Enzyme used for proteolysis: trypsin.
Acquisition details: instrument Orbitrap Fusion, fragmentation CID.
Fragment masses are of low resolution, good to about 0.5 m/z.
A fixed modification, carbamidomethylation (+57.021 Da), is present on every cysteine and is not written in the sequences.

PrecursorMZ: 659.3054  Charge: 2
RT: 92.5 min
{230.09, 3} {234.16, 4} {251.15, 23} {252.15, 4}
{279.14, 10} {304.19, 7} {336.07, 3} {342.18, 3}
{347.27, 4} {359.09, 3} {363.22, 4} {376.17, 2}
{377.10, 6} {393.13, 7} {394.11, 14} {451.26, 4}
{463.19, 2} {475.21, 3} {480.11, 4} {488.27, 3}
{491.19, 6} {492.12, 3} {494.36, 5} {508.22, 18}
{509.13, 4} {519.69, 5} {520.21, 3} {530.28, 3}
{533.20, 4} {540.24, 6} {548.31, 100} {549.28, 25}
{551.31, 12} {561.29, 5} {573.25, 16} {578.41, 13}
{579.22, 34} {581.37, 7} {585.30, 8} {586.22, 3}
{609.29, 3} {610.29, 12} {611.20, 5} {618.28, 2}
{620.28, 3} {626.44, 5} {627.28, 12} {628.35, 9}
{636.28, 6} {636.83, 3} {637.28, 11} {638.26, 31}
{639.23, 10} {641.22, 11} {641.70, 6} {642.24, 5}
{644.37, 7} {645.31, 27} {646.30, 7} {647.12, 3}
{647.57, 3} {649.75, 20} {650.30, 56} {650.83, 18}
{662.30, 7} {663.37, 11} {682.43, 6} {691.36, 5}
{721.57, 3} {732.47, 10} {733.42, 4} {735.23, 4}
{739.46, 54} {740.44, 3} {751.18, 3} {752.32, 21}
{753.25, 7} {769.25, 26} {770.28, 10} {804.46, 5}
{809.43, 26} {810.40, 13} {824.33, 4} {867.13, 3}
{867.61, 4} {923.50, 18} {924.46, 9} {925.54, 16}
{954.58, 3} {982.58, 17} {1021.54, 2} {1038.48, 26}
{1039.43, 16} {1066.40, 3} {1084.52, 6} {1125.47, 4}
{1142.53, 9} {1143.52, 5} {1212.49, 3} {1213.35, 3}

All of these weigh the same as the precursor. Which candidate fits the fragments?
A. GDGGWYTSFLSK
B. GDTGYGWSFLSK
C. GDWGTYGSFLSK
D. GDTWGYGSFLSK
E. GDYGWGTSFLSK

GDYGWGTSFLSK, option E. b and y ions with a match: 11 for A, 8 for B, 11 for C, 8 for D and 18 for E.

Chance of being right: 0.99
Annotated peaks: 234.16 = y2, 347.27 = y3, 494.36 = y4, 581.37 = y5, 682.43 = y6, 739.46 = y7, 925.54 = y8, 982.58 = y9, 573.25 = y10^2+, 336.07 = b3, 393.13 = b4, 579.22 = b5, 636.28 = b6, 824.33 = b8, 1084.52 = b10, 561.29 = b5-H2O, 618.28 = b6-H2O, 551.31 = a5, 650.30 = parent-H2O^2+, 740.44 = y7 13C